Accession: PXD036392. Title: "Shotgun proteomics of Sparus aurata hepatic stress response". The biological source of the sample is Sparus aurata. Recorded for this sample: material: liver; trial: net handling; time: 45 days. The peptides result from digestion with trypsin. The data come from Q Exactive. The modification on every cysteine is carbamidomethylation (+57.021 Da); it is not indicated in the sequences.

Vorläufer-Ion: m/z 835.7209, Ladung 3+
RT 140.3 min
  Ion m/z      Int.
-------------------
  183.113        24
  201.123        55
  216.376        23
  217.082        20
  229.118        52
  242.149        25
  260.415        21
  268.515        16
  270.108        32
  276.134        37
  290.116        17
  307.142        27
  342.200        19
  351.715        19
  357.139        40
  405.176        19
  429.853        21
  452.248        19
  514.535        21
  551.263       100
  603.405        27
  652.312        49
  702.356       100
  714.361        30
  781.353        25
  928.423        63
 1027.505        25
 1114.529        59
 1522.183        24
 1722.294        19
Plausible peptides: {"FQESETLSPGDSLSVFETPFCK": "90%"}
Calculated mass: 2504.1417 Da
Precursor error: -0.3 ppm
Share of listed intensity explained: 55%
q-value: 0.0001
From protein: omega-amidase (NIT2, A0A671VY50)
Location: 133-154
Taxon: Sparus aurata
Observed mass: 2504.141 Da
Residues whose order the peaks leave open: F1-Q2, S4-L13, S14-V15, P19-F20, C21-K22
Peak assignments:
ion	m/z
int LS-H2O	183.113
int LS	201.123
int ES	217.082
int PGD	270.108
b2+	276.134
y2-NH3+	290.116
y2+	307.142
int SPGD	357.139
b3+	405.176
y4+	551.263
y5+	652.312
y6+	781.353
y7+	928.423
y9+	1114.529